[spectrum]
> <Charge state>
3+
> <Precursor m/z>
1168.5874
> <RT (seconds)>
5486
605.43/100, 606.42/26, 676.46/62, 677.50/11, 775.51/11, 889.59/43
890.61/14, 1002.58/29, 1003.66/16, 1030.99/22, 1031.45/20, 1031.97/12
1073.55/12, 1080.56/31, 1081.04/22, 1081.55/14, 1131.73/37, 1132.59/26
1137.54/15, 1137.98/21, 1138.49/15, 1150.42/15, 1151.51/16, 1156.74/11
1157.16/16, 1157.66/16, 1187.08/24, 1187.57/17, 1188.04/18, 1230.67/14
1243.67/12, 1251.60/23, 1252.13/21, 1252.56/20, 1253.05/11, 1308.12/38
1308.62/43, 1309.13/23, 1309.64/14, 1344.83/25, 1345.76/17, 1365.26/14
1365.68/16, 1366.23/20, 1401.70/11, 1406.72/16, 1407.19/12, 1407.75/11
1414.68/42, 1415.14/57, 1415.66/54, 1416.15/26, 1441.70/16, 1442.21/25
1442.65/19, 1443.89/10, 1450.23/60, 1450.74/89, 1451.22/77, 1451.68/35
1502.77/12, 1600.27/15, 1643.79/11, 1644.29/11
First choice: NHK(+304.21)EEMSQLTGQNSGDVNVEINVAPGK(+304.21)
Match confidence: highly likely, 90%
Mods: an iTRAQ 8-plex tag on K3 and an iTRAQ 8-plex tag on K27 | Calculated monoisotopic mass: 3502.7936 Da | Precursor error: -15.2 ppm | Matched intensity: 47% | Bonds covered: 11 of 26 | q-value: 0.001 | Protein: Keratin, type I cytoskeletal 9 (KRT9, P35527) | Residues: 291-317 | Observed mass: 3502.740 Da | Order not fixed by the main ion series: N1-M6, S7-T10, G11-D16, P25-K27
Annotation:
m/z 605.43: y(3)
m/z 676.46: y(4)
m/z 775.51: y(5)
m/z 889.59: y(6)
m/z 1002.58: y(7)
m/z 1131.73: y(8)
m/z 1230.67: y(9)
m/z 1344.83: y(10)
m/z 1443.89: y(11)
m/z 1073.55: b(6)
m/z 1502.77: b(10)
m/z 1030.99: b(16)++
m/z 1080.56: b(17)++
m/z 1137.54: b(18)++
m/z 1187.08: b(19)++
m/z 1251.60: b(20)++
m/z 1308.62: b(21)++
m/z 1365.26: b(22)++
m/z 1415.14: b(23)++
m/z 1450.23: b(24)++
m/z 1401.70: b(9) or y(24)-H2O++
m/z 606.42: y(3) isotope
m/z 677.50: y(4) isotope
m/z 890.61: y(6) isotope
m/z 1003.66: y(7) isotope
m/z 1132.59: y(8) isotope
m/z 1345.76: y(10) isotope

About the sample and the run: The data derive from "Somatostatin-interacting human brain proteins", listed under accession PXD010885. Sample species: Homo sapiens. Experimental condition: material: brain frontal lobe extract; clinical group: non-dementia postmortem; extract: streptavidin affinity capture eluate with biotinylated somatostatin peptide baits; mixed baits: SST28, SST14, SST14Δ7–10 control. The proteins underwent trypsin digestion. Instrument = Orbitrap Fusion ETD; fragmentation = CID. Fragment masses are of low resolution, good to about 0.5 m/z.